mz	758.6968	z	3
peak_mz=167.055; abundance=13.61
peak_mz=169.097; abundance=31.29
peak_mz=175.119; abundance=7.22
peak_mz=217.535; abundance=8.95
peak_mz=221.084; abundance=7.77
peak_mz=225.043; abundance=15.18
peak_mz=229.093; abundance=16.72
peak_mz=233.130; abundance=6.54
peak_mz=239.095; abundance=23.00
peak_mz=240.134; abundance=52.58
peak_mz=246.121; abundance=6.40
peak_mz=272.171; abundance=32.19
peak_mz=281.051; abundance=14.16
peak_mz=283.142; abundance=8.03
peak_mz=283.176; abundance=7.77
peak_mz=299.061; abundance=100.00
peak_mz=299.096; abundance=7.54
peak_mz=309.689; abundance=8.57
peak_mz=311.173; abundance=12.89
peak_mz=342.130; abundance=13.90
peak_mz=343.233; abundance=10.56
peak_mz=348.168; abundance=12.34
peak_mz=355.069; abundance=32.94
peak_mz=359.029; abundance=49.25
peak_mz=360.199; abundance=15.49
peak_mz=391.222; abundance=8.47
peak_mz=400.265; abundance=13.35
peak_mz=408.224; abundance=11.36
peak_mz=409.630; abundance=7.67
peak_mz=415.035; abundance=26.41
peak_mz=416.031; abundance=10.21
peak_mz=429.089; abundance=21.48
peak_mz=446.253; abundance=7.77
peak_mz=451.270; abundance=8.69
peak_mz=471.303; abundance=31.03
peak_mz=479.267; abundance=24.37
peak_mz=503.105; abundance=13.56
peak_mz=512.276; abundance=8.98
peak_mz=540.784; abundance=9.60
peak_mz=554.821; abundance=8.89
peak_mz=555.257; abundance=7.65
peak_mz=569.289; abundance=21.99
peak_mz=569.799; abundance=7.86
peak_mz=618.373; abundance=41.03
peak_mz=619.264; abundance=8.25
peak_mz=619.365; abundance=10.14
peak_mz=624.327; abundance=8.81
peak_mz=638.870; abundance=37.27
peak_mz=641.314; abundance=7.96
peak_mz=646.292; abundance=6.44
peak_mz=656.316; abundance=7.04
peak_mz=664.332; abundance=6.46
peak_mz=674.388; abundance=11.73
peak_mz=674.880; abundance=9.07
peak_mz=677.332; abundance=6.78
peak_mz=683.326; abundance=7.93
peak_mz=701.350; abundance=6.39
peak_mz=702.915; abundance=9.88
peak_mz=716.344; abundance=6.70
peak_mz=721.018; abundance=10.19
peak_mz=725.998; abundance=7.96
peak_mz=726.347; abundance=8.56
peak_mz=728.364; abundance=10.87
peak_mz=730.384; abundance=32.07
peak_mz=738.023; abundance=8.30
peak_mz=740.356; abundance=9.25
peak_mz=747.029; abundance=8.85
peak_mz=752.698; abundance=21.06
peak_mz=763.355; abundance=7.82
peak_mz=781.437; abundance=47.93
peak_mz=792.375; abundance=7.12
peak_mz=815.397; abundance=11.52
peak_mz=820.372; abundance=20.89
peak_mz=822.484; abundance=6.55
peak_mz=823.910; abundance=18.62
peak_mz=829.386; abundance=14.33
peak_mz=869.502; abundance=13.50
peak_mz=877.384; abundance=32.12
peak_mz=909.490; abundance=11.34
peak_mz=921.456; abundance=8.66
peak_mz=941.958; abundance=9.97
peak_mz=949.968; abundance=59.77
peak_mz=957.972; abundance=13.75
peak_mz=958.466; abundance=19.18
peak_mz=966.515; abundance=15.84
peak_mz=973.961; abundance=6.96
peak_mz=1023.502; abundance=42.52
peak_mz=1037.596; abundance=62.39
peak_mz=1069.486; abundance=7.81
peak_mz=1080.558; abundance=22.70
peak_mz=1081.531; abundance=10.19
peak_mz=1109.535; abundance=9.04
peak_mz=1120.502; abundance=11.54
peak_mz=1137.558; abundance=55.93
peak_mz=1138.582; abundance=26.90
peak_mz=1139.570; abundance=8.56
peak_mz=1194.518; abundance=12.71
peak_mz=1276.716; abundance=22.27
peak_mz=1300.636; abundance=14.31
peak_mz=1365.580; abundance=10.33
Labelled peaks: 175.12 y1, 229.09 b3, 272.17 y2, 309.69 y5²⁺, 391.22 y6²⁺, 400.27 y3, 471.30 y4, 512.28 y9²⁺, 540.78 y10²⁺, 569.29 y11²⁺, 618.37 y5, 752.70 precursor-H2O³⁺, 781.44 y6, 792.38 a9, 820.37 b9, 877.38 b10, 909.49 y7, 921.46 y18²⁺, 949.97 y19²⁺, 966.52 y8, 1023.50 y20²⁺, 1080.56 y10, 1194.52 b13, 1300.64 y12, 1365.58 b16
ID: GGNFGGRSSGPYGGGGQYFAKPR (very high, 99%)
PTMs: none; Formula: C100H144N32O30; Error: -1.8 ppm; Backbone bonds with an ion: 17 of 22; Protein: Heterogeneous nuclear ribonucleoprotein A1 (Hnrnpa1, P49312); Protein positions: 278-300; Organism: Mus musculus; Observed mass: 2273.069 Da; Order not fixed by the main ion series: G1-N3, G6-S9

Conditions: Derived from Mus musculus. The sample: strain: NRAS-mutated mouse melanoma cells; material: cultured melanoma cells; medium: HAM F-12 with 10% fetal bovine serum; extract: anti-ARAF immunoprecipitation, on-bead tryptic digest. The digestion used trypsin. Setup: Q Exactive HF-X, HCD.